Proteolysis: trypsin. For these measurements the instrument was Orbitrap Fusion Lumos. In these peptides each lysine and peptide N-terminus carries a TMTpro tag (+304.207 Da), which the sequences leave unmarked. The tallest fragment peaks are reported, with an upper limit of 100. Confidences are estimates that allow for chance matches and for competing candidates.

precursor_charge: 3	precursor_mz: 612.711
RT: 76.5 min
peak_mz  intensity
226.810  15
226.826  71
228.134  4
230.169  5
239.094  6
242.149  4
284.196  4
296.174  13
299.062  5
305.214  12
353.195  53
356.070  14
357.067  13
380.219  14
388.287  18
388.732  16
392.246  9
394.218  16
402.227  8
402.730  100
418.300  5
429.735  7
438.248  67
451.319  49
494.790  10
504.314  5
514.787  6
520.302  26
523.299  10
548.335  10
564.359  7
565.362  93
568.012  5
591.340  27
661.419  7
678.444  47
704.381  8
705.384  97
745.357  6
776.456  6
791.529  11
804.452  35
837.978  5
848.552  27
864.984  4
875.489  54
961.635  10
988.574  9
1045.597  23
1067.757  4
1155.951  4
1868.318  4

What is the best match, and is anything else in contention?
SQANVALGLLNK (confidence 99%)

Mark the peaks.
228.134: LN internal
242.149: ALG internal
284.196: VAL internal
305.214: intact tag
392.246: b1
451.319: y1
520.302: b2
548.335: y2-NH3
565.362: y2
591.340: b3
661.419: y3-NH3
678.444: y3
705.384: b4
776.456: a5
791.529: y4
804.452: b5
848.552: y5
875.489: b6
961.635: y6
988.574: b7
1045.597: b8

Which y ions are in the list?
y1, y2, y3, y4, y5 and y6.

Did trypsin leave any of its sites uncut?
No.